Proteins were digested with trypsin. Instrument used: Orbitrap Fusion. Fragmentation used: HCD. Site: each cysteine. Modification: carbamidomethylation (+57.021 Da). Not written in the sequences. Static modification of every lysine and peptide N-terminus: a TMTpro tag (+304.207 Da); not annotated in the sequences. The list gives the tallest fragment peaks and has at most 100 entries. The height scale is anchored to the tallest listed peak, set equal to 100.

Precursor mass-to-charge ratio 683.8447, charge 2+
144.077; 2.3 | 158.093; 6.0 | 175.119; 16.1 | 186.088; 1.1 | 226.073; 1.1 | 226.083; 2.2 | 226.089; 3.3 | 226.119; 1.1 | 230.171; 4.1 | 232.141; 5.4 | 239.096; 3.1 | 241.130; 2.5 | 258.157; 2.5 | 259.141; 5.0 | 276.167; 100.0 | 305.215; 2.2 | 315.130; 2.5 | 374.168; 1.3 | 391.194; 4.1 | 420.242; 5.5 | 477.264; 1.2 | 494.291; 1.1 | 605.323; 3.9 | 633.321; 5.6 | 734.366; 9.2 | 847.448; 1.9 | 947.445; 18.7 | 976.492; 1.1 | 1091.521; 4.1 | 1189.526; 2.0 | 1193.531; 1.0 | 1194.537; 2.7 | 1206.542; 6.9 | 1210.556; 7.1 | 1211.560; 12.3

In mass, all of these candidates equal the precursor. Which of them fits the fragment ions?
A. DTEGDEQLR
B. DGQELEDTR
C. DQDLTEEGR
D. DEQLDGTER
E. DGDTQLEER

B - DGQELEDTR. Ion matches (b and y): 3 for A, 12 for B, 4 for C, 3 for D and 4 for E.

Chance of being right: 99%
Peaks accounted for: 158.093 -> y1-NH3, 175.119 -> y1, 186.088 -> internal-GQ, 258.157 -> y2-H2O, 259.141 -> y2-NH3, 276.167 -> y2, 305.215 -> whole tag, 315.130 -> internal-GQE, 374.168 -> y3-NH3, 391.194 -> y3, 420.242 -> b1, 477.264 -> b2, 605.323 -> b3, 633.321 -> y5, 734.366 -> b4, 847.448 -> b5, 947.445 -> y8, 976.492 -> b6, 1091.521 -> b7